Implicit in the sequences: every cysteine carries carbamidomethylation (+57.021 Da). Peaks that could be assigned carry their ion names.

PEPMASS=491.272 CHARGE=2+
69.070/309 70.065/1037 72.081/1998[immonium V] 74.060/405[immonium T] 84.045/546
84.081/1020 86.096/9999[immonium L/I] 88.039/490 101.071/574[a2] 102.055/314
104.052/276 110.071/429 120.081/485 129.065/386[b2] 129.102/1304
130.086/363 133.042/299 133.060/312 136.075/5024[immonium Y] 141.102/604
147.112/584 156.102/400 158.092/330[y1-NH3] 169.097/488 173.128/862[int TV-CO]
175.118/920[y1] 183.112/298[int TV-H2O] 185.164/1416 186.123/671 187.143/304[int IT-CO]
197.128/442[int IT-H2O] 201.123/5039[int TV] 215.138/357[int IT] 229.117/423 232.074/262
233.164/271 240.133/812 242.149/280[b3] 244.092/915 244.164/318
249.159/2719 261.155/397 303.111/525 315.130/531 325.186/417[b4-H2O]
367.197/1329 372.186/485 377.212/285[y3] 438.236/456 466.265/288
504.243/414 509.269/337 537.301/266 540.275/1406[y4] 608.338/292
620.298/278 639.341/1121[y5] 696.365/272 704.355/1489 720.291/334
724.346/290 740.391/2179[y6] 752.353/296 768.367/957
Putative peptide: GAITVYTTR
Assignment confidence: 0.99
Mods: none | Molecular formula: C43H72N12O14 | Calculated monoisotopic mass: 980.5291 Da | Intensity explained: 55% | Bond coverage: 6 of 8 | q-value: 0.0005 | Precursor neutral mass: 980.529 Da

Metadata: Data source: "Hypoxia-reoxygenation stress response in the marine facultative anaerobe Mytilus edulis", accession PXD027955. Sampled organism(s): Mytilus edulis. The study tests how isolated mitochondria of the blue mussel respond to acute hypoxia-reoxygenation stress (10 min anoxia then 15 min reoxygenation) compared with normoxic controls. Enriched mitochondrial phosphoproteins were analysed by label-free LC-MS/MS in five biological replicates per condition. The sample: material: digestive gland mitochondria; extract: phosphoprotein enrichment; treatment: normoxic control. Peptides were generated by digestion with trypsin. The peptides were measured on Q Exactive.